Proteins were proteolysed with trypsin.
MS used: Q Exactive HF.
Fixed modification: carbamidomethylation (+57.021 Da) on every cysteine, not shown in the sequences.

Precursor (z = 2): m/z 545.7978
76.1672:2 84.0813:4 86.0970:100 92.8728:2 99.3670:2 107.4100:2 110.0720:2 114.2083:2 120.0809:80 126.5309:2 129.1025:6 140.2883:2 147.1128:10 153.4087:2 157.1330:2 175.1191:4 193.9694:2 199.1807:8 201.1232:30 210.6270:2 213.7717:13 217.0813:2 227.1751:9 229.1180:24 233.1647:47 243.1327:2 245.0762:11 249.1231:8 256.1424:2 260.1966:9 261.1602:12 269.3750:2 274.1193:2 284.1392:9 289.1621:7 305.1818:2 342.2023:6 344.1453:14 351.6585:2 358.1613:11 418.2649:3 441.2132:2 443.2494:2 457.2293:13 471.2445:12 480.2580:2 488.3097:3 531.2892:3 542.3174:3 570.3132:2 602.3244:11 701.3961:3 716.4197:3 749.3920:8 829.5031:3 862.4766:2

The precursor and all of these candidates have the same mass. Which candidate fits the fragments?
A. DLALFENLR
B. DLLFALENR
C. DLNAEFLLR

Best fit: B
How many b and y ions match? 4 for A, 8 for B and 3 for C.

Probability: 99%
Peak annotations: 86.0970 = L/I immonium | 120.0809 = F immonium | 233.1647 = internal LF-28 | 201.1232 = a2 | 229.1180 = b2 | 261.1602 = internal LF | 602.3244 = y5 | 227.1751 = internal LL | 199.1807 = internal LL-28 | 749.3920 = y6 | 289.1621 = y2 | 342.2023 = b3 | 175.1191 = y1 | 531.2892 = y4 | 862.4766 = y7 | 243.1327 = internal LE